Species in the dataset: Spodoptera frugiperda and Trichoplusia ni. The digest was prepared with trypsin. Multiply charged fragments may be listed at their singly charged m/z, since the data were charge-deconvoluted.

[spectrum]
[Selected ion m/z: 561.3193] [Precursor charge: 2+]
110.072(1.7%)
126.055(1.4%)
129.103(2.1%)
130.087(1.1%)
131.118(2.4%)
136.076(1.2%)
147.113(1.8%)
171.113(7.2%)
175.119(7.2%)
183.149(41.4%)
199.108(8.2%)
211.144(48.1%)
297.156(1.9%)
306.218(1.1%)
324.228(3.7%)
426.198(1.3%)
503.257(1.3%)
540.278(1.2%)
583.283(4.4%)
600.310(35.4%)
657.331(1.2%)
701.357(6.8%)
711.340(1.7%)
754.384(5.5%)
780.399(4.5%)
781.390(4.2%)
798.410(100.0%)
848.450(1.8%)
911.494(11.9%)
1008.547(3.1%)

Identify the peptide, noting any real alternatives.
LPIPTPAQER, 99%

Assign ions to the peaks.
175.119  y1+
503.257  y4+
600.310  y5+
701.357  y6+
798.410  y7+
911.494  y8+
1008.547  y9+
211.144  b2+
324.228  b3+
583.283  y5-NH3+
780.399  y7-H2O+
781.390  y7-NH3+
306.218  b3-H2O+
183.149  a2+
171.113  int(PT-CO)
199.108  int(PT)
297.156  int(PAQ)
426.198  int(PAQE)